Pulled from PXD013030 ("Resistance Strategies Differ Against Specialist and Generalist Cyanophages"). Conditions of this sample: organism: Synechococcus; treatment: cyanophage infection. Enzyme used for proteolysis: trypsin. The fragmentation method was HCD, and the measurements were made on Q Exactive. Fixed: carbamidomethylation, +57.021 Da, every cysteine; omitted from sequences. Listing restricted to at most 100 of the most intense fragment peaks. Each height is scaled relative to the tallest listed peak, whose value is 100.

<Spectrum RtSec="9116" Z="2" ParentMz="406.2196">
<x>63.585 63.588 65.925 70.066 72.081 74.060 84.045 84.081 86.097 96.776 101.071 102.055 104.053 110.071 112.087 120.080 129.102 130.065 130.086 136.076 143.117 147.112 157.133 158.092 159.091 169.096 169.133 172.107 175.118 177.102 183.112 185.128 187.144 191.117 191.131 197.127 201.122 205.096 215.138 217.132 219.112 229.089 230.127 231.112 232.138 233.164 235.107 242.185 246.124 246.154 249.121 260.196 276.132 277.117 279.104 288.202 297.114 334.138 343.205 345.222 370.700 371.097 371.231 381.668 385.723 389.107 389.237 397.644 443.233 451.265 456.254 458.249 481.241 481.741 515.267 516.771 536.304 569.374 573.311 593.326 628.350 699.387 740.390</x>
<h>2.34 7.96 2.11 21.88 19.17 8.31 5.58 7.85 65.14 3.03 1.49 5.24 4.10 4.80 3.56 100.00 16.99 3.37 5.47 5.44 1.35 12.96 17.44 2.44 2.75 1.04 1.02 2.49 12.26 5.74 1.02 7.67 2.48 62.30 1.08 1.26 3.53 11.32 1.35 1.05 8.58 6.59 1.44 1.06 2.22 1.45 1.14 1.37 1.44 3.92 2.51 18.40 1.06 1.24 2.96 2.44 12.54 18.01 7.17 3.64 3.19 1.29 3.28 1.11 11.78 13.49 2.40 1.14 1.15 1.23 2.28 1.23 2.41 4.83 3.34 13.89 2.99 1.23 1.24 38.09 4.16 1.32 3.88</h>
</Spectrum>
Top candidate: AFGFEIK (about even); alternatively AFGFELK (about even)
Precursor neutral mass: 810.425 Da
Assigned peaks for the leading candidate:
84.045: immonium E-H2O
84.081: immonium K-NH3
86.097: immonium L/I
102.055: immonium E
120.080: immonium F
129.102: y1-H2O
130.086: y1-NH3
147.112: y1
177.102: FG-CO internal
191.117: a2
205.096: FG internal
219.112: b2
242.185: y2-H2O
249.121: FE-CO internal
260.196: y2
276.132: b3
277.117: FE internal
334.138: GFE internal
370.700: y6^2
371.231: y3-H2O
389.237: y3
536.304: y4
593.326: y5
740.390: y6